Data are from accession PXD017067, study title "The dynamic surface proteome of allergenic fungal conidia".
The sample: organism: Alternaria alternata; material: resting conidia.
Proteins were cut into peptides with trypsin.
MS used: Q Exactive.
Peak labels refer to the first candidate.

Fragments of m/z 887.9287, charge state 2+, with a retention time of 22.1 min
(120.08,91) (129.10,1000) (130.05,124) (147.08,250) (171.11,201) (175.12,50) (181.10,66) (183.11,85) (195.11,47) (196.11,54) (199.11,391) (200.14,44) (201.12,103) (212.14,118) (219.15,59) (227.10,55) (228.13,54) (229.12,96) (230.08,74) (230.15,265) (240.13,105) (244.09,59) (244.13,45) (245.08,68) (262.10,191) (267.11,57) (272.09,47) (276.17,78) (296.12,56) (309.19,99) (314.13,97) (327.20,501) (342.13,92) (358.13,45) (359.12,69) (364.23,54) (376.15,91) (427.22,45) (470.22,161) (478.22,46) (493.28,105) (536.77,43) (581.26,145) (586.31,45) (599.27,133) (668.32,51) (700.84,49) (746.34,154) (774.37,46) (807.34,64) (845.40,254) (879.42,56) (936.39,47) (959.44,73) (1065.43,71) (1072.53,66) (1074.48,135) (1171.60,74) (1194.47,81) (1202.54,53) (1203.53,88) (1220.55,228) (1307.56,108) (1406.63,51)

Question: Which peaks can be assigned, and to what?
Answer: y1 +Q = 147.08 | y2 +D = 262.10 | y3 +N = 376.15 | y7 = 879.42 | y10 +PED = 1220.55 | b2 +LD = 229.12 | b4 +PT = 427.22 | y1-NH3 = 130.05 | y2-H2O = 244.09 | y2-NH3 = 245.08 | y3-H2O = 358.13 | y3-NH3 = 359.12 | y10-H2O = 1202.54 | y10-NH3 = 1203.53 | a2 = 201.12 | DPT-H2O internal = 296.12 | PTK-H2O internal = 309.19 | DPT internal = 314.13 | PTK internal = 327.20 | PED internal = 342.13 | KPED internal = 470.22 | PEDKE internal = 599.27 | PTKPED internal = 668.32 | PEDKEF internal = 746.34 | F immonium = 120.08

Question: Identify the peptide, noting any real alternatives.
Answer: LDPTKPEDKEFVNDQ
Match confidence: 98%
Other candidates: n/a

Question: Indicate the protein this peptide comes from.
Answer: EF1G-domain-containing protein (CC77DRAFT_1063175, A0A177DGY9, Alternaria alternata), residues 376 to 390 (not unique: other genes encoding it, 1).